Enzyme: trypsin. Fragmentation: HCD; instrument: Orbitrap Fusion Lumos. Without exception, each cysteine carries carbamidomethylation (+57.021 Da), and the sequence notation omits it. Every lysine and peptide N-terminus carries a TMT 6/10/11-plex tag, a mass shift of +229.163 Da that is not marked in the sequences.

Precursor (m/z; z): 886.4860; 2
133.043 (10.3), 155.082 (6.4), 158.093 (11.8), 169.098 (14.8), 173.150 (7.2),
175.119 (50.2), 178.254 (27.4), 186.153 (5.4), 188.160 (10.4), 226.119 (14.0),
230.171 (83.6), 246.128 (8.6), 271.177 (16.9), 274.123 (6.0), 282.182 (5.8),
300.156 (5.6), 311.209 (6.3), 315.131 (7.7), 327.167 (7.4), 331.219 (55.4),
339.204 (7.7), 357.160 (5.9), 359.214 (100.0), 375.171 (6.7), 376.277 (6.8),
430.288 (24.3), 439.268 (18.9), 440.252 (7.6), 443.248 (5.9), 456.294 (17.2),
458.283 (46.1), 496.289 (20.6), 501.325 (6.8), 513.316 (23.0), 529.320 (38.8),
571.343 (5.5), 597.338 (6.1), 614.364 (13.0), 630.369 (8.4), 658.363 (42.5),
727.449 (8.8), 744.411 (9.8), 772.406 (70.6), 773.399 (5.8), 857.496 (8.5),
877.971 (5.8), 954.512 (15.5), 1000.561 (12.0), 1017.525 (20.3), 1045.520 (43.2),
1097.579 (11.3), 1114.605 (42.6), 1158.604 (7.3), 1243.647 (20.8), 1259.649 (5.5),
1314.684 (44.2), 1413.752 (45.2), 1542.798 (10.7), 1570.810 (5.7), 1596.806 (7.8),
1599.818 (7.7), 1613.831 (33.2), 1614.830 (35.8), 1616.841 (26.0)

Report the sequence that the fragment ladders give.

The neutral mass is 1770.957 Da for the 2+ precursor at m/z 886.4860.

y series, read from the C-terminus, starting from water plus a proton (19.018):
y1 175.119: +156.101 = R
y 456.294: +281.175 = a gap, not read here
y 513.316: +57.022 = G
y 614.364: +101.048 = T
y 727.449: +113.085 = L/I
y 1000.561: +273.112 = a gap that fits C(+57.02) + L/I, or S + W (order open)
y 1114.605: +114.044 = N
y 1243.647: +129.042 = E
y 1314.684: +71.037 = A
From the final y ion to the whole peptide (MH+): 457.28 = a gap that fits D + L/I, or E + V, after taking off the terminal +229.16 (order open)

b ladder, starting at 1.007 for a proton, read from the N-terminus:
b1 359.214: +358.207 = E with the terminal +229.16
b2 458.283: +99.069 = V
b3 529.320: +71.037 = A
b4 658.363: +129.043 = E
b5 772.406: +114.043 = N
b7 1045.520: +273.114 = a gap that fits C(+57.02) + L/I, or S + W (order open)
b8 1158.604: +113.084 = L/I
b9 1259.649: +101.045 = T

From these steps alone: EVAEN<273.114>LTG<281.175>R. I and L are not distinguished.

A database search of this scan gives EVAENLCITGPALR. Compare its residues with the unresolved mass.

- LC(+57.02): calculated 273.115, observed 273.114
- PAL: calculated 281.174, observed 281.175
Whole peptide: calculated 1770.950 Da, measured 1770.957.

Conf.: high
Peaks accounted for: b1 359.214, whole tag 230.171, b5 772.406, a1 331.219, y1 175.119, b2 458.283, y12 1314.684, b7 1045.520, y10 1114.605, b4 658.363, b3 529.320, a2 430.288, y5 513.316, y11 1243.647, y5-NH3 496.289, a7 1017.525, y4-NH3 439.268, y4 456.294, y2-NH3 271.177, int. PA 169.098, int. GPA 226.119, y6 614.364, y9 1000.561, y1-NH3 158.093, y10-NH3 1097.579, Imm-C(cam) 133.043, a5 744.411, y7 727.449, int. LC-CO 246.128, a4 630.369, int. AEN 315.131, int. GPAL 339.204, int. TGPA 327.167, b8 1158.604, a3 501.325, int. CIT 375.171, int. GP 155.082, y6-NH3 597.338, int. LC 274.123, int. CIT-H2O 357.160, precursor-NH3++ 877.971, int. PAL 282.182, int. VAE 300.156, b9 1259.649